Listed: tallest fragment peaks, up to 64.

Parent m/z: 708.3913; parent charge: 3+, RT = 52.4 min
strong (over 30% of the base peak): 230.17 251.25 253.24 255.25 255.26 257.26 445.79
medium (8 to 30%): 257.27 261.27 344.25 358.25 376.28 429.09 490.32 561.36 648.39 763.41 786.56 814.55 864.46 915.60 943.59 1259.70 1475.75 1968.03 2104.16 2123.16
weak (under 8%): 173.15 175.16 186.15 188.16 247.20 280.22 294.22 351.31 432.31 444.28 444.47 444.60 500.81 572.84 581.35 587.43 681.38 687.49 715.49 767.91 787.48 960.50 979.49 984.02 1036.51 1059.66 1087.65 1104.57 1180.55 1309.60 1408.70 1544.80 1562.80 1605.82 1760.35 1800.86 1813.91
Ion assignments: 376.28 is y1, 490.32 is y2, 561.36 is y3, 648.39 is y4, 763.41 is y5, 864.46 is y6, 979.49 is y7, 1036.51 is y8, 1180.55 is y10, 1309.60 is y11, 587.43 is b1, 294.22 is b1(2+), 715.49 is b2, 358.25 is b2(2+), 814.55 is b3, 943.59 is b4, 500.81 is b5(2+), 1087.65 is b6, 572.84 is b7(2+), 1259.70 is b8, 1562.80 is b11, 1544.80 is b11-H2O, 687.49 is a2, 786.56 is a3, 915.60 is a4, 1059.66 is a6, 2123.16 is p, 230.17 is whole tag
First choice: [TMT6plex]-K[TMT6plex]QVEGSGDTDSANK[TMT6plex] (firm, 99%)
Formula: C80[13C]12H154N21[15N]3O32; Error: +2.2 ppm; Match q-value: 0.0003; Organism: Cyprinodon variegatus; Precursor neutral mass: 2122.152 Da; Stretches of unproven order: none

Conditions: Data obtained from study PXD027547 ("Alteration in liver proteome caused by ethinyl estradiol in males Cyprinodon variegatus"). The sample was prepared from Cyprinodon variegatus. Sample details: run type: fraction series; material: liver; sex: male; TMT mix: 5 ethinyl estradiol 100 ng/L pools and 5 solvent control (DMSO) pools; time: 7 days exposure. Enzyme used for proteolysis: trypsin. Run on LTQ Orbitrap Elite.